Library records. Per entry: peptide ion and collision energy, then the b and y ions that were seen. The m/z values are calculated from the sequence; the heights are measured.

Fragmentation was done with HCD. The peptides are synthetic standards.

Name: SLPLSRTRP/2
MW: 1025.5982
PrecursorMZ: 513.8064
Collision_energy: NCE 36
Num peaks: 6
116.071 23 y1
201.123 25 b2
365.222 15 y6^2
413.748 100 y7^2
470.290 16 y8^2
826.489 31 y7

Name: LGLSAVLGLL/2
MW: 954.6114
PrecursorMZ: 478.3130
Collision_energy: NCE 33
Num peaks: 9
132.102 44 y1
171.113 1 b2
245.186 23 y2
284.197 1 b3
371.229 8 b4
541.334 4 b6
654.419 1 b7
711.440 100 b8
824.524 26 b9

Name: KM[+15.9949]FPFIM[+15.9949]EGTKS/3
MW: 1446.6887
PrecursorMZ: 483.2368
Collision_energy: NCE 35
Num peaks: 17
106.050 47 y1
234.145 26 y2
260.633 3 b4^2
261.132 5 y5^2
276.138 11 b2
334.650 5 y6^2
335.193 8 y3
390.709 3 b6^2
392.214 38 y4
423.206 60 b3
513.252 6 y9^2
520.259 41 b4
521.257 42 y5
667.327 100 b5
668.292 63 y6
780.411 24 b6
781.376 18 y7

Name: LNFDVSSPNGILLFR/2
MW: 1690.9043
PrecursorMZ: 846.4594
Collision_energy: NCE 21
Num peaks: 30
175.119 8 y1
228.134 26 b2
322.187 15 y2
375.203 12 b3
435.271 14 y3
490.230 24 b4
508.798 1 y9^2
548.355 20 y4
589.298 41 b5
601.848 2 y11^2
661.440 2 y5
676.330 12 b6
718.461 5 y6
732.896 20 y13^2
763.362 15 b7
789.917 4 y14^2
832.504 2 y7
860.415 1 b8
929.557 79 y8
974.458 2 b9
1016.589 41 y9
1031.479 1 b10
1103.621 100 y10
1144.563 6 b11
1202.689 16 y11
1257.647 4 b12
1317.716 17 y12
1370.731 4 b13
1464.785 9 y13
1517.800 3 b14

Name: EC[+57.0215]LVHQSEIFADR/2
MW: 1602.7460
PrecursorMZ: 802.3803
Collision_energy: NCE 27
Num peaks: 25
175.119 21 y1
290.081 24 b2
290.146 4 y2
361.183 8 y3
403.165 40 b3
502.233 14 b4
508.251 14 y4
551.767 65 y9^2
601.302 20 y10^2
621.336 9 y5
639.292 25 b5
657.844 20 y11^2
737.859 18 y12^2
750.378 9 y6
767.350 19 b6
837.410 49 y7
854.383 4 b7
965.469 60 y8
983.425 8 b8
1096.509 7 b9
1102.528 100 y9
1201.596 25 y10
1243.578 4 b10
1314.680 10 y11
1429.642 10 b12

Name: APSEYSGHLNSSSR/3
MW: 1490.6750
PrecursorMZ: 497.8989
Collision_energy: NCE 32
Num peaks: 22
169.097 17 b2
175.119 11 y1
256.129 2 b3
262.151 2 y2
349.183 6 y3
385.172 1 b4
400.704 15 y7^2
415.177 5 b8^2
429.215 13 y8^2
436.215 22 y4
472.731 20 y9^2
550.258 58 y5
554.263 47 y10^2
618.784 21 y11^2
662.300 100 y12^2
663.342 42 y6
710.826 9 y13^2
800.401 11 y7
829.348 2 b8
857.422 15 y8
944.454 18 y9
1107.518 9 y10

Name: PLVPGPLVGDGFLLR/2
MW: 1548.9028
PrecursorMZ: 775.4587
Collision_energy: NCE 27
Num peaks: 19
175.119 1 y1
211.144 53 b2
310.213 35 b3
407.265 1 b4
464.287 7 b5
543.819 5 y10^2
572.330 2 y11^2
605.377 5 y5
620.856 100 y12^2
670.390 24 y13^2
720.404 1 y6
773.492 1 b8
777.425 10 y7
876.494 4 y8
989.578 1 y9
1086.631 5 y10
1143.652 5 y11
1240.705 68 y12
1339.773 3 y13

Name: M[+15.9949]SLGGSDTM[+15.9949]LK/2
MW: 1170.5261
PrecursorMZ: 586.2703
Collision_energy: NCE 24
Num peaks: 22
147.113 4 y1
235.075 53 b2
260.197 3 y2
348.159 46 b3
384.184 1 y7^2
405.180 7 b4
407.232 2 y3
412.695 1 y8^2
462.202 2 b5
469.237 5 y9^2
508.280 6 y4
512.753 1 y10^2
549.234 1 b6
623.307 6 y5
664.261 2 b7
710.339 8 y6
765.308 1 b8
767.360 22 y7
824.382 100 y8
912.344 1 b9
937.466 34 y9
1024.498 8 y10

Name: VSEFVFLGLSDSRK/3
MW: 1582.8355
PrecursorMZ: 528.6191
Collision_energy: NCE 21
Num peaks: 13
147.113 1 y1
187.108 22 b2
316.150 3 b3
381.709 2 y7^2
438.251 2 y8^2
463.219 3 b4
511.785 9 y9^2
561.319 16 y10^2
592.305 3 y5
634.854 29 y11^2
699.375 76 y12^2
742.891 100 y13^2
762.410 3 y7

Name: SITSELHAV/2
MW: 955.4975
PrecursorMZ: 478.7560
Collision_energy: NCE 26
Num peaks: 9
118.086 9 y1
189.123 5 y2
201.123 34 b2
302.171 6 b3
326.182 11 y3
378.698 8 y7^2
439.266 6 y4
655.341 19 y6
756.389 100 y7

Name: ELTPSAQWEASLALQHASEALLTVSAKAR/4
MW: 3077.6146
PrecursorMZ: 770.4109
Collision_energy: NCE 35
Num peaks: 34
175.119 40 y1
223.148 2 y4^2
243.134 71 b2
246.156 8 y2
266.664 13 y5^2
316.198 11 y6^2
344.182 15 b3
366.722 13 y7^2
374.251 13 y3
423.264 5 y8^2
445.288 26 y4
532.320 100 y5
589.336 4 y17^3
623.362 4 y12^2
631.389 59 y6
727.410 32 y14^2
732.436 97 y7
791.439 5 y15^2
845.520 46 y8
847.981 8 y16^2
883.500 16 y17^2
912.487 5 y26^3
958.604 22 y9
983.558 17 y19^2
1019.076 18 y20^2
1029.641 21 y10
1083.598 16 y21^2
1158.684 9 y11
1176.637 19 y22^2
1240.666 6 y23^2
1245.716 36 y12
1316.753 25 y13
1453.812 18 y14
1581.871 8 y15

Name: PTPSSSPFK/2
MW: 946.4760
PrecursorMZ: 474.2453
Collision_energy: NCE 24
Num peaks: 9
147.113 11 y1
199.108 54 b2
375.195 52 y7^2
391.234 3 y3
425.719 7 y8^2
565.298 7 y5
652.330 8 y6
749.383 100 y7
850.430 7 y8